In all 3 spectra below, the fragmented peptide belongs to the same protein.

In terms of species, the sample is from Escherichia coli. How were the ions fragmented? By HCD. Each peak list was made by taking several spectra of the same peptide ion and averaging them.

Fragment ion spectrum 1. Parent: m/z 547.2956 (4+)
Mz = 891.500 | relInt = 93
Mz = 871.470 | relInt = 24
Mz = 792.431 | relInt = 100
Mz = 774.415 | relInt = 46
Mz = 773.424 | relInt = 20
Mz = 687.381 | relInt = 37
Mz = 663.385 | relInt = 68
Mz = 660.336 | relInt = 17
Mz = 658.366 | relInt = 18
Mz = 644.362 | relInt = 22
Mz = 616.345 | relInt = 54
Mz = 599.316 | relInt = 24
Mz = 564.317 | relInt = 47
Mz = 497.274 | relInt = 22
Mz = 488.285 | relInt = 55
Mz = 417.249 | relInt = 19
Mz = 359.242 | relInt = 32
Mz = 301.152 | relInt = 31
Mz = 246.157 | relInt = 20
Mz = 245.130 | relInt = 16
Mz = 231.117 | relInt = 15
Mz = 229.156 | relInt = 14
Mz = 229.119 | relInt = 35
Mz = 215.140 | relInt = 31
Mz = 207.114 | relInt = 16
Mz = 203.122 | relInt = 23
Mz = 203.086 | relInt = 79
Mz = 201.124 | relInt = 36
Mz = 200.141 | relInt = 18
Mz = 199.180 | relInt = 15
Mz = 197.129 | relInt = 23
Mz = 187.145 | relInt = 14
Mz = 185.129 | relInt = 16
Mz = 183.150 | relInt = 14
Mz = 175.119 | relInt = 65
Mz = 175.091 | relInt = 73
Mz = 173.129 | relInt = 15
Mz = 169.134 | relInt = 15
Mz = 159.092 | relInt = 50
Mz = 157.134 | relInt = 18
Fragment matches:
mz,ion
175.12,y1 +R
246.16,y2 +A
359.24,y3 +I
488.29,y4 +E
616.35,y5 +Q
687.38,y6 +A
774.42,y7 +S
871.47,y8 +P
301.15,b3 +KGD
497.27,b5 +PV
660.34,b6 +Y
773.42,b7 +L
658.37,b11++
599.32,y5-NH3
159.09,immonium W
Leading candidate: KGDPVYLKDIWPSAQEIAR [0.99]

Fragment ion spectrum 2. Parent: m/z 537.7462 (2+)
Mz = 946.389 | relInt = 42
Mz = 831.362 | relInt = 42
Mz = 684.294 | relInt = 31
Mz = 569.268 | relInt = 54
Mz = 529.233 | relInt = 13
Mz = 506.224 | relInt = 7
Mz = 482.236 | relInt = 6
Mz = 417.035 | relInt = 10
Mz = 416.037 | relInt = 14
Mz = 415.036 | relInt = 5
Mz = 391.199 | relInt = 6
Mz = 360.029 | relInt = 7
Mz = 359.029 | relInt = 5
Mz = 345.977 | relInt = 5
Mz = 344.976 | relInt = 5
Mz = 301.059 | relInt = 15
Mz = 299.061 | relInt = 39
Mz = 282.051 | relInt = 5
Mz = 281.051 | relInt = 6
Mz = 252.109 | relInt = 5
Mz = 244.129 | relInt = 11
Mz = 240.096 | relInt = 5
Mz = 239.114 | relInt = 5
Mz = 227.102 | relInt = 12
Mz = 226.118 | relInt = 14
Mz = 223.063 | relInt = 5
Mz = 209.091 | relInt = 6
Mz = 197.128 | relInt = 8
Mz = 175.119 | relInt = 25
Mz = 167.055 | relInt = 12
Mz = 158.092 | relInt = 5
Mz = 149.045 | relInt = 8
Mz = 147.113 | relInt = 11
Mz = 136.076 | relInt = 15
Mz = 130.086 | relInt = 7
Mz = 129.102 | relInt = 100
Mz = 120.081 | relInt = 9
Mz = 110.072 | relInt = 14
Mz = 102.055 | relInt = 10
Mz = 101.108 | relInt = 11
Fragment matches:
mz,ion
175.12,y1 +R
482.24,y4 +YGS
569.27,y5 +S
684.29,y6 +N[Deamidated]
831.36,y7 +F
946.39,y8 +D
244.13,b2 +KD
391.20,b3 +F
506.22,b4 +N[Deamidated]
158.09,y1-NH3
226.12,b2-H2O
227.10,b2-NH3
101.11,a1
529.23,p-NH3++
120.08,immonium F
136.08,immonium Y
Leading candidate: KDFN[Deamidated]SYGSR [0.99]

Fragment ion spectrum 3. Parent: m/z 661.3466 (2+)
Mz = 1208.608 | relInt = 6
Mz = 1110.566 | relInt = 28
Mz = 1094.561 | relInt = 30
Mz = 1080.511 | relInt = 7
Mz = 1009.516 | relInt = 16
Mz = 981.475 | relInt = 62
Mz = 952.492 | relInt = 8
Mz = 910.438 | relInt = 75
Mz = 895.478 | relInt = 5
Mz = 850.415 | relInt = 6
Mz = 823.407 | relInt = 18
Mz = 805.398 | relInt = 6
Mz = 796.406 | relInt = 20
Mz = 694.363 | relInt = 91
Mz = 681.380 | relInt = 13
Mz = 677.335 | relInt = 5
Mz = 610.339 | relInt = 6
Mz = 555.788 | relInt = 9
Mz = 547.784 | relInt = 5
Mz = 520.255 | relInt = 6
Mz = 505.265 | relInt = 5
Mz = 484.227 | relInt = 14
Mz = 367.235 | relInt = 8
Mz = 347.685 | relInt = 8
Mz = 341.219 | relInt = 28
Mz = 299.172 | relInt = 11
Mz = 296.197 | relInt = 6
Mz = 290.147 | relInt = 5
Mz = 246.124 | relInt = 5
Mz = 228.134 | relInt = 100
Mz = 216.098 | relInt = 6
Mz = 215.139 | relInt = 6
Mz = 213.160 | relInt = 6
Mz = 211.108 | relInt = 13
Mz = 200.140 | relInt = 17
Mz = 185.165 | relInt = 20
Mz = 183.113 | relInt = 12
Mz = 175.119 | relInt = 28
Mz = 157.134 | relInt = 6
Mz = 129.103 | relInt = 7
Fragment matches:
mz,ion
175.12,y1 +R
290.15,y2 +D
484.23,y4 +GH
694.36,y6 +PI
347.69,y6++
823.41,y7 +E
910.44,y8 +S
981.48,y9 +A
1094.56,y10 +L
547.78,y10++
1208.61,y11 +N
228.13,b2 +IN
341.22,b3 +L
677.34,y6-NH3
805.40,y7-H2O
211.11,b2-NH3
200.14,a2
299.17,internal NLA
520.26,internal PIGHD
Leading candidate: INLASEPIGHDR [0.99]

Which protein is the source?
Aconitate hydratase A (acnA, P25516).

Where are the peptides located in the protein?
INLASEPIGHDR (566-577), KGDPVYLKDIWPSAQEIAR (578-596), KDFNSYGSR (701-709).

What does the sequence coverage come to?
Coverage by residue: 40 of 891 (4%).